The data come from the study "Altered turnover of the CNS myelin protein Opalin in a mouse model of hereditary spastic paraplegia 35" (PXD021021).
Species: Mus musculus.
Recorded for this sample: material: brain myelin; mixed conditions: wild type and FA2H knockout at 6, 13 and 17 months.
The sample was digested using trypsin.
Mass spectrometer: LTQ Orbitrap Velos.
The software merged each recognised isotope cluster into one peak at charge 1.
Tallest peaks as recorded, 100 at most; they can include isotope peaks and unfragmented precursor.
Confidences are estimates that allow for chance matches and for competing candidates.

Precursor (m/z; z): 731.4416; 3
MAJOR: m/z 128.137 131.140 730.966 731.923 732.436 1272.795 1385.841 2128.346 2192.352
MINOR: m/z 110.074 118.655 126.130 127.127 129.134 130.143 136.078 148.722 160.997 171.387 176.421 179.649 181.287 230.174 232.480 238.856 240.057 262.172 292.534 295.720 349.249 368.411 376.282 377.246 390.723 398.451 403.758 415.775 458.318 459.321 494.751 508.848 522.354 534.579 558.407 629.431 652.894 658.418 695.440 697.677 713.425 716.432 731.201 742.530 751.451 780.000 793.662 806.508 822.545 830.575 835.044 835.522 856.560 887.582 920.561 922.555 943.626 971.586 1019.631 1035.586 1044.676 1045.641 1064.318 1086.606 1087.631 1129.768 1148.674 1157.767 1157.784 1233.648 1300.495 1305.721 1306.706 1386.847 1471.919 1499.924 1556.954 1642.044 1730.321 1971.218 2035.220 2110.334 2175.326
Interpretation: [TMT6plex]-K[TMT6plex]GWLTIN[Deamidated]NIGIM[Oxidation]K[TMT6plex], probability 99%
Modified residues: a TMT 6/10/11-plex tag on the N-terminus, a TMT 6/10/11-plex tag on K1, deamidation on N7, oxidation on M12 and a TMT 6/10/11-plex tag on K13
Chemical formula: C92[13C]12H173N20[15N]3O25S
Calculated monoisotopic mass: 2191.3007 Da
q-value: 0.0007
Measured neutral mass: 2191.303 Da
Residues whose order the peaks leave open: K1-W3
Interpreted peaks:
126.13,reporter
127.13,reporter
128.14,reporter
129.13,reporter
130.14,reporter
131.14,reporter
230.17,cleaved tag
376.28,y1+
403.76,y5++
415.78,b3++
459.32,y2-CH4SO+
629.43,y4-CH4SO+
806.51,y5+
835.52,b11++
856.56,y6-CH4SO+
920.56,y6+
943.63,b4+
971.59,y7-CH4SO+
1035.59,y7+
1044.68,b5+
1129.77,a6+
1148.67,y8+
1157.77,b6+
1272.80,b7+
1471.92,a9+
1499.92,b9+
1556.95,b10+
2192.35,precursor+